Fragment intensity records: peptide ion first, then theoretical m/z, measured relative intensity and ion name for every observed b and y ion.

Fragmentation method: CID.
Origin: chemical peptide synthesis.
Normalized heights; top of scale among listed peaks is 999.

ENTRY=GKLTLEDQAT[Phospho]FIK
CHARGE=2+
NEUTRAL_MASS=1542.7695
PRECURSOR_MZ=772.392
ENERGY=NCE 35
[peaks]
260.20,90 <y2>
299.21,80 <b3>
321.69,30 <b6^2>
379.21,20 <b7^2>
394.19,30 <y6^2>
400.26,260 <b4>
407.27,659 <y3>
451.70,70 <y7^2>
478.76,240 <b9^2>
513.34,490 <b5>
516.23,40 <y8^2>
569.26,80 <b10^2>
572.77,120 <y9^2>
588.28,999 <y4>
623.29,290 <y10^2>
642.38,749 <b6>
659.32,420 <y5>
679.83,250 <y11^2>
699.34,350 <b12^2>
743.88,420 <y12^2>
757.41,849 <b7>
787.38,120 <y6>
885.47,280 <b8>
902.40,579 <y7>
956.50,340 <b9>
1031.44,460 <y8>
1137.52,70 <b10>
1144.53,290 <y9>
1245.58,529 <y10>
1284.59,140 <b11>
1358.66,290 <y11>
1397.67,310 <b12>

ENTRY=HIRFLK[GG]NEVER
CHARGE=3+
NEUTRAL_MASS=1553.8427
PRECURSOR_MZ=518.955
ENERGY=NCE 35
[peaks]
175.12,140 <y1>
202.12,10 <y3^2>
204.13,50 <b3^2>
251.15,120 <b2>
304.16,110 <y2>
323.66,20 <y5^2>
334.21,90 <b5^2>
403.23,300 <y3>
407.25,70 <b3>
444.73,150 <y6^2>
455.27,320 <b6^2>
501.27,739 <y7^2>
512.30,500 <b7^2>
532.27,110 <y4>
554.32,120 <b4>
574.81,50 <y8^2>
576.82,150 <b8^2>
626.35,160 <b9^2>
646.32,370 <y5>
652.86,759 <y9^2>
667.40,100 <b5>
690.87,240 <b10^2>
709.40,999 <y10^2>
888.45,40 <y6>
909.54,180 <b6>
1001.54,20 <y7>

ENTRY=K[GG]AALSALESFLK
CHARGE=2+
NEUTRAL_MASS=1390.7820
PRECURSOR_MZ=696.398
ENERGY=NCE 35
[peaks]
260.20,30 <y2>
314.18,270 <b2>
385.22,340 <b3>
407.27,40 <y3>
447.75,20 <y8^2>
493.27,20 <b9^2>
494.30,200 <y4>
498.30,390 <b4>
504.29,10 <y9^2>
539.81,10 <y10^2>
566.80,280 <b10^2>
575.33,80 <y11^2>
585.34,120 <b5>
623.34,180 <y5>
656.37,100 <b6>
736.42,150 <y6>
769.46,90 <b7>
807.46,250 <y7>
894.49,799 <y8>
898.50,120 <b8>
985.53,40 <b9>
1007.58,659 <y9>
1078.61,999 <y10>
1132.60,70 <b10>
1149.65,150 <y11>
1245.68,80 <b11>

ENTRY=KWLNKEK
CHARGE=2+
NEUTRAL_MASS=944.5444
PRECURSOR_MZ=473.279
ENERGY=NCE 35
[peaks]
147.11,150 <y1>
259.65,10 <y4^2>
315.18,380 <b2>
316.19,140 <y5^2>
400.23,80 <b6^2>
409.23,30 <y6^2>
542.31,10 <b4>
631.38,470 <y5>
799.45,999 <b6>
817.46,410 <y6>

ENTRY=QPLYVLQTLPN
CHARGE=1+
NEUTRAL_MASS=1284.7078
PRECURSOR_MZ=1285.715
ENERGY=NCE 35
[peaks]
572.30,20 <y5>
601.33,30 <b5>
685.39,20 <y6>
714.42,250 <b6>
842.48,110 <b7>
943.52,120 <b8>
1056.61,999 <b9>
1153.66,20 <b10>

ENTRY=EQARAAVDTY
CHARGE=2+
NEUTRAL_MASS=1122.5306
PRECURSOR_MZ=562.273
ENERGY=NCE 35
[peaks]
182.08,253 <y1>
258.11,45 <b2>
283.13,432 <y2>
398.16,716 <y3>
471.74,999 <b9^2>
485.25,60 <b4>
497.22,239 <y4>
497.75,45 <y9^2>
556.28,30 <b5>
627.32,224 <b6>
639.30,60 <y6>
726.39,835 <b7>
795.40,60 <y7>
841.42,313 <b8>
866.44,119 <y8>
942.46,194 <b9>

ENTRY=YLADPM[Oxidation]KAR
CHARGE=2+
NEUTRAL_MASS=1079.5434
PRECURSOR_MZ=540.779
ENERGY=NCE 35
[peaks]
246.16,44 <y2>
277.15,466 <b2>
309.67,266 <y5^2>
348.19,133 <b3>
367.19,89 <y6^2>
374.25,67 <y3>
402.71,466 <y7^2>
418.20,22 <b7^2>
459.25,289 <y8^2>
463.22,577 <b4>
618.34,999 <y5>
733.37,222 <y6>
804.40,621 <y7>
906.44,44 <b8>

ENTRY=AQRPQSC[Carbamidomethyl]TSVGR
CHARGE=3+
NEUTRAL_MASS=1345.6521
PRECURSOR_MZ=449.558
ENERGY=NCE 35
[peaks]
166.11,29 <y3^2>
200.10,116 <b2>
232.14,58 <y2>
260.15,29 <y5^2>
291.16,87 <b5^2>
331.21,116 <y3>
334.68,101 <b6^2>
340.16,58 <y6^2>
356.20,130 <b3>
383.68,72 <y7^2>
414.69,203 <b7^2>
418.24,319 <y4>
465.22,130 <b8^2>
496.23,232 <y9^2>
508.73,72 <b9^2>
519.29,391 <y5>
558.27,43 <b10^2>
574.29,999 <y10^2>
581.32,87 <b5>
638.31,72 <y11^2>
668.35,43 <b6>
679.32,58 <y6>
766.35,58 <y7>
828.38,14 <b7>

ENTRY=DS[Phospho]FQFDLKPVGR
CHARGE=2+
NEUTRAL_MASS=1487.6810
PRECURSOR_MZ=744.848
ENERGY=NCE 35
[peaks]
331.21,10 <y3>
428.26,639 <y4>
466.27,30 <y8^2>
530.30,110 <y9^2>
531.22,110 <b8^2>
556.36,689 <y5>
558.16,20 <b4>
603.84,470 <y10^2>
629.28,70 <b10^2>
657.79,60 <b11^2>
669.44,789 <y6>
687.33,999 <y11^2>
705.23,200 <b5>
784.47,180 <y7>
820.25,160 <b6>
931.54,190 <y8>
933.34,100 <b7>
1059.59,30 <y9>
1061.43,30 <b8>
1257.56,30 <b10>

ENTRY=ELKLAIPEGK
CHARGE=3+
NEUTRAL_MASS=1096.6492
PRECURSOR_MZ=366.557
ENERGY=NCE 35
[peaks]
204.13,20 <y2>
215.62,699 <y4^2>
272.16,20 <y5^2>
333.18,20 <y3>
334.72,170 <b6^2>
428.27,10 <y8^2>
430.23,999 <y4>
555.35,30 <b5>
668.43,40 <b6>

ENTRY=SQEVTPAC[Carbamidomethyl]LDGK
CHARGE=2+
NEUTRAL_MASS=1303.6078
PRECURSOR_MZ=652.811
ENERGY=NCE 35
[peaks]
204.13,20 <y2>
216.10,180 <b2>
319.16,40 <y3>
345.14,230 <b3>
380.69,10 <y7^2>
432.25,40 <y4>
444.21,310 <b4>
545.26,350 <b5>
592.28,50 <y5>
609.30,20 <y11^2>
663.31,20 <y6>
713.35,30 <b7>
760.37,999 <y7>
861.41,929 <y8>
873.38,40 <b8>
960.48,340 <y9>
986.46,40 <b9>
1089.52,480 <y10>
1101.49,50 <b10>

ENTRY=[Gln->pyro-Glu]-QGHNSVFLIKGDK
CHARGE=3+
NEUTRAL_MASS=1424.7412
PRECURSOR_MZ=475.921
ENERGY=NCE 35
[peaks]
147.11,70 <y1>
224.13,10 <y4^2>
254.10,30 <b5^2>
262.14,70 <y2>
280.67,350 <y5^2>
306.12,180 <b3>
319.16,370 <y3>
337.22,150 <y6^2>
377.17,60 <b7^2>
410.75,460 <y7^2>
420.16,639 <b4>
433.71,40 <b8^2>
447.26,390 <y4>
460.28,120 <y8^2>
490.25,30 <b9^2>
503.80,170 <y9^2>
507.19,140 <b5>
560.34,999 <y5>
582.81,40 <b11^2>
606.26,430 <b6>
629.35,30 <y11^2>
640.33,519 <b12^2>
657.86,20 <y12^2>
673.42,460 <y6>
753.33,539 <b7>
820.49,270 <y7>
866.42,300 <b8>
919.56,10 <y8>
979.50,180 <b9>